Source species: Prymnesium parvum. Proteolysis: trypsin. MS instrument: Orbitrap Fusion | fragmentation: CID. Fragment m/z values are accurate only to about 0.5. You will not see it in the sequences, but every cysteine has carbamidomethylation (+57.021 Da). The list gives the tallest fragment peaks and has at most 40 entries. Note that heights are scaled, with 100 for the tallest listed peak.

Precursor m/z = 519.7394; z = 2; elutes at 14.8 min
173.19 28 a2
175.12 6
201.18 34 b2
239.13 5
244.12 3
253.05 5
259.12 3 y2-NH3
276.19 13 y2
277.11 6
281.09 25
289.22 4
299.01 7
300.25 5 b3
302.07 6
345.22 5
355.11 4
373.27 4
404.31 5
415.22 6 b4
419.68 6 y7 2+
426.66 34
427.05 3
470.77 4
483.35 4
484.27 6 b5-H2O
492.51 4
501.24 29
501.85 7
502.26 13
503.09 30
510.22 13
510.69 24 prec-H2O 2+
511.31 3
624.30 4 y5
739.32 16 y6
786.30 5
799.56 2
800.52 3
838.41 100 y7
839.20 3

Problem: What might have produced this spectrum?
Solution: TVVDSCTEK - 0.99

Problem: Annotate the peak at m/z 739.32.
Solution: Peak m/z 739.32 -> y6: the last 6 residues (DSCTEK), charge 1+.

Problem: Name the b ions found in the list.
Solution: b2, b3 and b4.

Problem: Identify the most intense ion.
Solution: Ion y7 is the peak at m/z 838.41: the last 7 residues (VDSCTEK), charge 1+.